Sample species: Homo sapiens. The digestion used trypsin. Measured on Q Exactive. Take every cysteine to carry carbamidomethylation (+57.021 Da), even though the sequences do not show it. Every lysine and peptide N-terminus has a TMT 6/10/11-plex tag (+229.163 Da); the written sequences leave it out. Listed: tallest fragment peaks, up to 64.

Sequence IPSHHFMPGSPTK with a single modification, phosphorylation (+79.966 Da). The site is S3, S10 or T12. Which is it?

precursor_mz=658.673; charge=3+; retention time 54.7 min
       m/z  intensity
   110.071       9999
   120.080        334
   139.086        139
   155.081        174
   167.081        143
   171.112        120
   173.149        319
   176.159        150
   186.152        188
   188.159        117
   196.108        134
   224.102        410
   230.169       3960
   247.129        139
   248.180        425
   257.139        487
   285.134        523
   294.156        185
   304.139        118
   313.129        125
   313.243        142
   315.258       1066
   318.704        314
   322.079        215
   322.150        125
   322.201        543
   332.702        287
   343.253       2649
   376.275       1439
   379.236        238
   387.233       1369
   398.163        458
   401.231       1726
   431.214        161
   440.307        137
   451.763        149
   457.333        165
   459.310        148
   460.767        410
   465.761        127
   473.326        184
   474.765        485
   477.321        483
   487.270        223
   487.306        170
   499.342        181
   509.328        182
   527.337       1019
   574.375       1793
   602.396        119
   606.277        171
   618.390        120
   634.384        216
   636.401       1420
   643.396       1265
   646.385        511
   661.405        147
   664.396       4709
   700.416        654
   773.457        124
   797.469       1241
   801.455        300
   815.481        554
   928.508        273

S10 fits y2 at 477.321 and y3 at 574.375; the alternative, T12, fails to. S10 accounts for b5 2+ at 401.231, b3 at 527.337 and b4 at 664.396, which S3 cannot do. Result: site S10, IPSHHFMPGS[Phospho]PTK.

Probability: 99%
Peak identities: 376.275 y1; 477.321 y2; 574.375 y3; 343.253 b1; 440.307 b2; 527.337 b3; 664.396 b4; 332.702 b4 2+; 801.455 b5; 401.231 b5 2+; 474.765 b6 2+; 459.310 y2-H2O; 643.396 y4-H3PO4; 322.201 y4-H3PO4 2+; 700.416 y5-H3PO4; 797.469 y6-H3PO4; 928.508 y7-H3PO4; 509.328 b3-H2O; 646.385 b4-H2O; 465.761 b6-H2O 2+; 315.258 a1; 499.342 a3; 636.401 a4; 773.457 a5; 155.081 int. PG; 257.139 int. HF-CO; 285.134 int. HF; 304.139 int. PSH-H2O; 322.079 int. PGS[Phospho]; 322.150 int. PSH; 606.277 int. PSHHF; 110.071 imm. H; 120.080 imm. F; 230.169 cleaved tag